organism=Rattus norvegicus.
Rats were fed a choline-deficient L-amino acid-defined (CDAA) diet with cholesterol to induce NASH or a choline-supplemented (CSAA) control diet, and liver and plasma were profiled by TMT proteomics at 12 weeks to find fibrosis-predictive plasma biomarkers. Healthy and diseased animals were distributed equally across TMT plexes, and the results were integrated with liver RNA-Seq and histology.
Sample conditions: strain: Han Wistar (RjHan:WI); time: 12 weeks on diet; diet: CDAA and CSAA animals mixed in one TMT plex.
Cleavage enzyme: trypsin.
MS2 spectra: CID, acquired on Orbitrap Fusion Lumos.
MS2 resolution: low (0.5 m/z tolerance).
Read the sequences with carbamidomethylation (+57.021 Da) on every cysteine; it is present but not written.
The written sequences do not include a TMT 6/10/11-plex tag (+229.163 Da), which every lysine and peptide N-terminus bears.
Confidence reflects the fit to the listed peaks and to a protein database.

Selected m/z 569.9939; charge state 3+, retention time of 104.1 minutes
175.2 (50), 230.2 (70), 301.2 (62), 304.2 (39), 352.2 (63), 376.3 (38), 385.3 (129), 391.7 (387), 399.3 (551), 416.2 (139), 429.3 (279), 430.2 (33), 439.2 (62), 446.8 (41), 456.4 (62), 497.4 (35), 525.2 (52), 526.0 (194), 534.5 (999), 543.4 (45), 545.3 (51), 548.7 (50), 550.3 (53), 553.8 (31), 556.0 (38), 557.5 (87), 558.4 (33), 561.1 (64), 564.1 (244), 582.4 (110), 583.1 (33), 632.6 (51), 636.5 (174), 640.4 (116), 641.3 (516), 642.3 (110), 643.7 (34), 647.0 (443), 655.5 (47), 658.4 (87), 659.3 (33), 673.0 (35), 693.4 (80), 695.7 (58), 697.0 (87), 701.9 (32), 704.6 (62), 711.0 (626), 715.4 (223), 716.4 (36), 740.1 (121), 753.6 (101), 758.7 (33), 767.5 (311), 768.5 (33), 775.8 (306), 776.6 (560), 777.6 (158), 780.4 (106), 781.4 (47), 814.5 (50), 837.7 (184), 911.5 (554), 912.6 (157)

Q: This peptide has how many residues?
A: 13 residues.

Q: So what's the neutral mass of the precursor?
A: 1706.960 Da, found by subtracting 1.00728 from the m/z and multiplying the difference by 3.

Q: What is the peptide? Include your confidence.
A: AQPDRPVGLEQLR
Match confidence: 0.99

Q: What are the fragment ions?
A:
175.2 → y1 +R
416.2 → y3 +QL
545.3 → y4 +E
658.4 → y5 +L
715.4 → y6 +G
814.5 → y7 +V
911.5 → y8 +P
456.4 → y8(2+)
534.5 → y9(2+) +R
640.4 → y11(2+) +PD
704.6 → y12(2+) +Q
301.2 → b1 +A
429.3 → b2 +Q
641.3 → b4 +PD
497.4 → b7(2+) +RPV
526.0 → b8(2+) +G
582.4 → b9(2+) +L
647.0 → b10(2+) +E
711.0 → b11(2+) +Q
767.5 → b12(2+) +L
780.4 → b5-17
564.1 → prec-18(3+)
430.2 → b2 iso1
642.3 → b4 iso1
659.3 → y5 iso1
716.4 → y6 iso1
781.4 → b5-17 iso1
912.6 → y8 iso1

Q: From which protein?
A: Acireductone dioxygenase (Adi1, Q562C9), residues 20 to 32.

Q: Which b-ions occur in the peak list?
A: b1, b2, b4, b7, b8, b9, b10, b11 and b12.

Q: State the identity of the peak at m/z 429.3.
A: The signal at m/z 429.3 is annotated b2: the first 2 residues (AQ), charge 1+.

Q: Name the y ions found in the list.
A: y1, y3, y4, y5, y6, y7, y8, y9, y11 and y12.